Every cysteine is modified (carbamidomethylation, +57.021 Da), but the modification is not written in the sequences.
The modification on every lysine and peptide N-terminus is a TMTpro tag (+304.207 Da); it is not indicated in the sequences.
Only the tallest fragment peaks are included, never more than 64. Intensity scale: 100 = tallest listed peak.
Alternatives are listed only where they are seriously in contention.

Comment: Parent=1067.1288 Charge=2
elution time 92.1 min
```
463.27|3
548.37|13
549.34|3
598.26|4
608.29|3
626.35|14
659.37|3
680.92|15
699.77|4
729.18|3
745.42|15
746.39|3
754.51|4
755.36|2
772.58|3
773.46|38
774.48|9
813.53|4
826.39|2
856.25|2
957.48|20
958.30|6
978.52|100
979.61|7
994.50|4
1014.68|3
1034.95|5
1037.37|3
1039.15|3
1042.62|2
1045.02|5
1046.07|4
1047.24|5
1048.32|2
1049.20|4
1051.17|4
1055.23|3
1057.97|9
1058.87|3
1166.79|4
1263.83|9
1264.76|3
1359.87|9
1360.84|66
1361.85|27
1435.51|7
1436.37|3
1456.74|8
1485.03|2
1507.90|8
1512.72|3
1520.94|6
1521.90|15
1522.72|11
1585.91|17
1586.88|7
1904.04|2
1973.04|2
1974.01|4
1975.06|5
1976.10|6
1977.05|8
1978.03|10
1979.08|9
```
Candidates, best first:
  GTYFPPGKEPK: confident
Mods: only the fixed ones | Calculated monoisotopic mass: 2132.2452 Da | Share of listed intensity explained: 48% | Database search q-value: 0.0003 | Protein's organism: Homo sapiens | Precursor neutral mass: 2132.243 Da
Interpreted peaks:
- 463.27: b2
- 548.37: y2
- 549.34: y2 M+1
- 598.26: a3
- 608.29: b3-H2O
- 626.35: b3
- 659.37: y3-H2O
- 680.92: y7(2+)
- 745.42: a4
- 754.51: y8(2+)
- 773.46: b4
- 774.48: b4 M+1
- 1057.97: precursor-H2O(2+)
- 1166.79: y5
- 1263.83: y6
- 1264.76: y6 M+1
- 1360.84: y7
- 1361.85: y7 M+1
- 1456.74: b8
- 1507.90: y8
- 1585.91: b9
- 1586.88: b9 M+1

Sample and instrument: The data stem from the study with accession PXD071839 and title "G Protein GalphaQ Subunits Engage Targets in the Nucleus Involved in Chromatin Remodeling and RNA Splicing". Derived from Homo sapiens. Biotin labeling (500 µM, 1 h), streptavidin pulldown, on-bead trypsin digestion, TMT10plex labeling, high-pH reversed-phase fractionation into 8 fractions; nano-LC C18 on Orbitrap Fusion with multinotch SPS-MS3; Proteome Discoverer 2.4. Sample conditions: strain: HEK293A; material: cells; extract: streptavidin pulldown of biotinylated proteins; multiplexed conditions: Galphaq(Q209L)-TurboID, Galphaq(wild type)-TurboID, TurboID-CaaX control. Digestion: trypsin. Instrument used: Orbitrap Fusion. Fragmentation used: CID. Fragments were measured at unit resolution, so match them within 0.5 m/z.